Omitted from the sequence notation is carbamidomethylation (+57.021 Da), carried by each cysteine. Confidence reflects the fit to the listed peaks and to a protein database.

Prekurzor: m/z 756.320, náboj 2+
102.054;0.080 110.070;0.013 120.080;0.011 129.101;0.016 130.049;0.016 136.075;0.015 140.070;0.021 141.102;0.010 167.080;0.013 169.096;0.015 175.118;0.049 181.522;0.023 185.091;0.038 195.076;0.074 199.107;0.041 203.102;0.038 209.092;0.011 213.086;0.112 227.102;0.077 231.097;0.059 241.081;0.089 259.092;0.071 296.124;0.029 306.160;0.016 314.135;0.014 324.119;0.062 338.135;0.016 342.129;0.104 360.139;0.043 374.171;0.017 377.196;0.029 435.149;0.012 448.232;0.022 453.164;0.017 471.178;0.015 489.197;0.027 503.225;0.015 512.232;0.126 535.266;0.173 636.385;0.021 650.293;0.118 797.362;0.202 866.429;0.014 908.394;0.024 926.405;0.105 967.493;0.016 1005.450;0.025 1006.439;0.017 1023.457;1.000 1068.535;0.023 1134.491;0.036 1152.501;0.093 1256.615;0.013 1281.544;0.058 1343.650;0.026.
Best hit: ETEEPEFDSAAMR (firm)
PTMs: none
Monoisotopic mass: 1510.6246 Da
Bond coverage: 11 of 12
Neutral mass: 1510.625 Da
Order not fixed by the main ion series: E1-T2
Identified fragments: {"102.054": "a1", "120.080": "imm(F)", "175.118": "y1", "199.107": "int. EP-CO", "203.102": "a2", "209.092": "int. EP-H2O", "213.086": "b2-H2O", "227.102": "int. EP", "231.097": "b2", "241.081": "int. EE-H2O", "259.092": "int. EE", "306.160": "y2", "342.129": "b3-H2O", "360.139": "b3", "374.171": "int. PEF", "377.196": "y3", "448.232": "y4", "471.178": "b4-H2O", "489.197": "int. PEFD", "503.225": "y9-H2O++", "512.232": "y9++", "535.266": "y5", "650.293": "y6", "797.362": "y7", "908.394": "y8-H2O", "926.405": "y8", "1005.450": "y9-H2O", "1006.439": "y9-NH3", "1023.457": "y9", "1134.491": "y10-H2O", "1152.501": "y10", "1281.544": "y11"}

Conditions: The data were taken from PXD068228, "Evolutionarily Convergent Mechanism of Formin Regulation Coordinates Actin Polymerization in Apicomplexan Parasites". The origin of the sample is Toxoplasma gondii ME49. The sample: strain: ME49; extract: in-gel tryptic digest. Cleavage enzyme: trypsin. Measured on Orbitrap Eclipse.